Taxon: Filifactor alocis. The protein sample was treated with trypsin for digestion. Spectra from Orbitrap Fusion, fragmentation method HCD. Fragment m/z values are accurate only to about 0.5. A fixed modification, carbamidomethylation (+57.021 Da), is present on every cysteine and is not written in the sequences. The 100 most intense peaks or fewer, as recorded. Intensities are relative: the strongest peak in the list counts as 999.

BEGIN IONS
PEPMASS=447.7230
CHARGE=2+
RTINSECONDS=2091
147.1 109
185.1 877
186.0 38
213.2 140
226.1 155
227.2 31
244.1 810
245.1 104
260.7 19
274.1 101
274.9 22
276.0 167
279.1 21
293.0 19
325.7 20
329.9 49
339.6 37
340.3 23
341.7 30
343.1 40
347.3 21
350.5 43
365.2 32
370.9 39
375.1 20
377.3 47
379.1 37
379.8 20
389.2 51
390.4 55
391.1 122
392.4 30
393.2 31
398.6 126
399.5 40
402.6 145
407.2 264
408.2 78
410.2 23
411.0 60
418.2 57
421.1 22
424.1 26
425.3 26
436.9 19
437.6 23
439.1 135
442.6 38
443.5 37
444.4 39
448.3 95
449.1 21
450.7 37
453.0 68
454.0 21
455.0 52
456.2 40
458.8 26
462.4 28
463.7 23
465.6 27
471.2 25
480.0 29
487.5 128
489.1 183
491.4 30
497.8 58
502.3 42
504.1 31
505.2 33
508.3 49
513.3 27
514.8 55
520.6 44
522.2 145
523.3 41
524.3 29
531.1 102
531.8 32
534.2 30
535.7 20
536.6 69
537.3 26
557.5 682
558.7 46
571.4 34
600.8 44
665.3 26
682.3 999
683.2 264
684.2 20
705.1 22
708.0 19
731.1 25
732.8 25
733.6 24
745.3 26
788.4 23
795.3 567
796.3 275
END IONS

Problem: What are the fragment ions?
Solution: y1 +K at 147.1, y2 +P at 244.1, y3 +Y at 407.2, y4 +D at 522.2, y5 +C at 682.3, y6 +L at 795.3, y6^2+ at 398.6, b2 +VL at 213.2, y2-H2O at 226.1, y4-H2O at 504.1, a2 at 185.1, y3 M+1 at 408.2, y4 M+1 at 523.3, y5 M+1 at 683.2, y6 M+1 at 796.3

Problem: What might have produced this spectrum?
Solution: VLCDYPK
Reliability: 99%